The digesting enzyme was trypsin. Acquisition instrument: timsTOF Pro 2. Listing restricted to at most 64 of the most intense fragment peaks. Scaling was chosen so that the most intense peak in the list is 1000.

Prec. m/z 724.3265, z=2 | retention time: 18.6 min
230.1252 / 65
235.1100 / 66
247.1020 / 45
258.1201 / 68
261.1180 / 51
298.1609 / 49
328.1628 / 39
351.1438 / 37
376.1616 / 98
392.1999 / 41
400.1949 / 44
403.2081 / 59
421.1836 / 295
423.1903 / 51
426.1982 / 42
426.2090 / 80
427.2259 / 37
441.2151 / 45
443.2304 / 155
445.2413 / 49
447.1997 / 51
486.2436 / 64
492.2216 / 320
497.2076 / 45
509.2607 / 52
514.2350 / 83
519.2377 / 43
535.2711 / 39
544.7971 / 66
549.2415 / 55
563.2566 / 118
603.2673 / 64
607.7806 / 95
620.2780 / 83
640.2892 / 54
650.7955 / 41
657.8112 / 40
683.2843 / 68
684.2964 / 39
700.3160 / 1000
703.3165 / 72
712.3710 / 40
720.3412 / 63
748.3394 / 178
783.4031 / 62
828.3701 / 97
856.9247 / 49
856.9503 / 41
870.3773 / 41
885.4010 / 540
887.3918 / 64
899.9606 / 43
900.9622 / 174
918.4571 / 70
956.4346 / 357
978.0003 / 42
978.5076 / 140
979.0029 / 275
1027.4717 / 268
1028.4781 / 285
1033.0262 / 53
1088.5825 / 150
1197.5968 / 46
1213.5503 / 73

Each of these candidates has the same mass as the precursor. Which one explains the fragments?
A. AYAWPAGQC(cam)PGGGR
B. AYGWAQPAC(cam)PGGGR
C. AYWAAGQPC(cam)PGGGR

Choice C, AYWAAGQPC(cam)PGGGR. Count the b and y ions that match: 6 for A, 5 for B and 15 for C.

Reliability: very strong
Interpreted peaks:
m/z 443.23: y5
m/z 603.27: y6
m/z 700.32: y7
m/z 828.37: y8
m/z 885.40: y9
m/z 956.43: y10
m/z 1027.47: y11
m/z 514.24: y11++
m/z 1213.55: y12
m/z 235.11: b2
m/z 421.18: b3
m/z 492.22: b4
m/z 563.26: b5
m/z 620.28: b6
m/z 748.34: b7
m/z 426.21: y5-NH3
m/z 683.28: y7-NH3
m/z 720.34: a7
m/z 258.12: internal-WA
m/z 328.16: internal-AAGQ
m/z 1028.48: y11 13C